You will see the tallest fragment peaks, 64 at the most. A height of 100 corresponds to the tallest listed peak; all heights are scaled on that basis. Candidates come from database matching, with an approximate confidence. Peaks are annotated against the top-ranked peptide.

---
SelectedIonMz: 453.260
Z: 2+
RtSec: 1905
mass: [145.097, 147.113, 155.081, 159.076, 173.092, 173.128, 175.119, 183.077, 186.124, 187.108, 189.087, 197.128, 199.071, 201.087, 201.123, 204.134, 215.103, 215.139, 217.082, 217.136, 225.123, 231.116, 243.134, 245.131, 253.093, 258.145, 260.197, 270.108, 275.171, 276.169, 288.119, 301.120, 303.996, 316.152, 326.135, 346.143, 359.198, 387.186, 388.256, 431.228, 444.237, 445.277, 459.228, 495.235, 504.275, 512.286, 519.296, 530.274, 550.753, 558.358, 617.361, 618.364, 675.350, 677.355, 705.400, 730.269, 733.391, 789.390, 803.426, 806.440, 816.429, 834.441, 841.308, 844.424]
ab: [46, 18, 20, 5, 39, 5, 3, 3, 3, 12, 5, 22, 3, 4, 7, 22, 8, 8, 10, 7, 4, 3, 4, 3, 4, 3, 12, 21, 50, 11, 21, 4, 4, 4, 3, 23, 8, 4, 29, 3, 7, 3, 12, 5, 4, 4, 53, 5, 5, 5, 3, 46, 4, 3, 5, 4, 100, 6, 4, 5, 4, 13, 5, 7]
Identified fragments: y1 +K 147.113, y2 +Q 275.171, y3 +I 388.256, y4 +G 445.277, y5 +L 558.358, y6 +M(+15.99) 705.400, y7 +T 806.440, b2 +VT 201.123, y2-NH3 258.145, a2 173.128
Candidate: VTM(+15.99)LGIQK (0.99)
Modifications: oxidation on M3
Theoretical neutral mass: 904.5052 Da
Cleavages seen: 7 of 7
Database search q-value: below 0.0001
From protein: Tissue alpha-L-fucosidase (FUCA1, Q2KIM0)
Protein positions: 422-429
Residues whose order the peaks leave open: none
Probable co-eluting peptide: ATDVMIAGK [z=2] - b2 173.092, y2 204.134, b3 288.119, b4 387.186, y5 519.296, y6 618.364, y7 733.391, y8 834.441

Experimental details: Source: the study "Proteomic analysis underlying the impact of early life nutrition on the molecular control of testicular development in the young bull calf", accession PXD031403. In terms of species, the sample is from Bos taurus. Digestion was done with trypsin. Instrument: Q Exactive (fragmentation by HCD).